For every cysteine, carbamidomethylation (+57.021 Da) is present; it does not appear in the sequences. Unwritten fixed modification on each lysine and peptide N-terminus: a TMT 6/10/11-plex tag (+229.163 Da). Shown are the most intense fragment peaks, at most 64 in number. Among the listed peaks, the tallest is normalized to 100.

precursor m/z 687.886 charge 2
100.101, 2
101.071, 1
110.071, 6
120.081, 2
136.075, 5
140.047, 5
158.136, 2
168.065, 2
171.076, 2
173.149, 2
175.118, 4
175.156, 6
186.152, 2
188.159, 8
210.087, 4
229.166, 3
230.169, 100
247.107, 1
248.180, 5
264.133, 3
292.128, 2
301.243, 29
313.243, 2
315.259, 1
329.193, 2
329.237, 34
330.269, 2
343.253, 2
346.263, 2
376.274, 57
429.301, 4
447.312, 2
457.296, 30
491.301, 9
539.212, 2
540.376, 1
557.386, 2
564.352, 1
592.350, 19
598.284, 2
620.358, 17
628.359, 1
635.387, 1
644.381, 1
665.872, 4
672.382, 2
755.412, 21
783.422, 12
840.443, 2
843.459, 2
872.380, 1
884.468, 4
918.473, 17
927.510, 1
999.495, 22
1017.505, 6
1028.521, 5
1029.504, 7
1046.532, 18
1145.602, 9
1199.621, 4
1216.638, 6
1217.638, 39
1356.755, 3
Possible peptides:
1. VQYYTDK 0.99
Molecular formula: C58[13C]8H101N11[15N]2O18 | Calculated monoisotopic mass: 1373.7597 Da | Matched intensity: 72% | Bond coverage: 6 of 6 | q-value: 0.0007 | Source protein: Peptidase S9 prolyl oligopeptidase catalytic domain-containing protein (NEMVEDRAFT_v1g100925, A7S1D5) | Order not shown by the fragments: none
Matched peaks:
m/z 101.07: imm Q
m/z 136.08: imm Y
m/z 230.17: intact tag
m/z 264.13: QY-CO internal
m/z 292.13: QY internal
m/z 301.24: a1+
m/z 329.24: b1+
m/z 376.27: y1+
m/z 429.30: a2+
m/z 457.30: b2+
m/z 491.30: y2+
m/z 592.35: y3+
m/z 620.36: b3+
m/z 755.41: y4+
m/z 783.42: b4+
m/z 884.47: b5+
m/z 918.47: y5+
m/z 999.50: b6+
m/z 1028.52: y6-H2O+
m/z 1029.50: y6-NH3+
m/z 1046.53: y6+

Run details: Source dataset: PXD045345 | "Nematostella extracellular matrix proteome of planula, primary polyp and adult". The sample under study is from Nematostella vectensis. Recorded for this sample: material: decellularized mesoglea (extracellular matrix). Proteins were proteolysed with trypsin. Measured on Q Exactive.